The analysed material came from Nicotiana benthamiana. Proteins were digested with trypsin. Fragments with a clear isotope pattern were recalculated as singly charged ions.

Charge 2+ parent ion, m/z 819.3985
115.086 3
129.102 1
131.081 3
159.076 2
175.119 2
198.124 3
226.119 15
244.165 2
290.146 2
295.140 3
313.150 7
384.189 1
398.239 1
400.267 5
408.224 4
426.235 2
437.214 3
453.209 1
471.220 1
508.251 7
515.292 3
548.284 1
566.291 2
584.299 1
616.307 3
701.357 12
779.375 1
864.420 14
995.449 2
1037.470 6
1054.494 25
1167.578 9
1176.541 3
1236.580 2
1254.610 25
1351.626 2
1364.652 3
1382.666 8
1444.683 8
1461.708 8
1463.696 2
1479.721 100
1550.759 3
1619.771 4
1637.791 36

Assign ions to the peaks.
y2	244.165
y3	400.267
y4	515.292
y6	701.357
y7	864.420
y8	1054.494
y9	1167.578
y10	1254.610
y11	1382.666
y12	1479.721
y13	1550.759
b2	159.076
b4	384.189
b5	471.220
b6	584.299
y1-H2O	129.102
y8-NH3	1037.470
y11-H2O	1364.652
y12-H2O	1461.708
b5-H2O	453.209
b6-H2O	566.291
a2	131.081
precursor	1637.791
int. PQ-CO	198.124
int. PQ	226.119
int. PQS-H2O	295.140
int. PQS	313.150
int. PQSI	426.235
int. PQSIW[Trp->Kynurenin]	616.307
int. PQSIW[Trp->Kynurenin]Y	779.375

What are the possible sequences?
SAPQSIW[Trp->Kynurenin]YGEDRPK, 90%

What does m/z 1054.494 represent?
m/z 1054.494, ion y8, the last 8 residues (WYGEDRPK), charge 1+.